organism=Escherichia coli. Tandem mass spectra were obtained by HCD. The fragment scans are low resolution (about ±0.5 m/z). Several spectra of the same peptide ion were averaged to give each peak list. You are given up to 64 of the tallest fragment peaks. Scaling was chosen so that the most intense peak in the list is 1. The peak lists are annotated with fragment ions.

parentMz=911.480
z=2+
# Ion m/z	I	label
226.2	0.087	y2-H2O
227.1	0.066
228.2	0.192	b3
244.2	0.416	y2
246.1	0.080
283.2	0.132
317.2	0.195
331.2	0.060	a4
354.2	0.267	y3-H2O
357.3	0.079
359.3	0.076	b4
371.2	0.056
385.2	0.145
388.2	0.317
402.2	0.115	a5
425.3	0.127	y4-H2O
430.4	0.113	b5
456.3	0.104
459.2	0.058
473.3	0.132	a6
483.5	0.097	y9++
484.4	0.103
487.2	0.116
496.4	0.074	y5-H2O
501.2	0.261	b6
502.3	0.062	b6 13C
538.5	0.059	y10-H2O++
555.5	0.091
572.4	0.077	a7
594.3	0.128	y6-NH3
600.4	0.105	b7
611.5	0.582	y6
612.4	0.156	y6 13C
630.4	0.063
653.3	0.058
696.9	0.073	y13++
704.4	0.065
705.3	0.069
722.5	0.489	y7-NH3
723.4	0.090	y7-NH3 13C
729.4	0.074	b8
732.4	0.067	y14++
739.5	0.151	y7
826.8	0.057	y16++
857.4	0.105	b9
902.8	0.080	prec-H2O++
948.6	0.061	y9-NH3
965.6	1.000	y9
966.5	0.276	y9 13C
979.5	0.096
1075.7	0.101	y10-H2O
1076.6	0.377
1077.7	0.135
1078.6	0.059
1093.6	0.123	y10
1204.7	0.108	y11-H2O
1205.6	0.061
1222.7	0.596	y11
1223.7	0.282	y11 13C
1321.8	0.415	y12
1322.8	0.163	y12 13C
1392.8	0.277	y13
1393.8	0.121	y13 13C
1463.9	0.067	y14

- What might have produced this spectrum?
  1) LGGMAAVEQPEKPAAQPK (very strong)

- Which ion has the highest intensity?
  Ion y9 is the peak at m/z 965.6: the last 9 residues (PEKPAAQPK), charge 1+.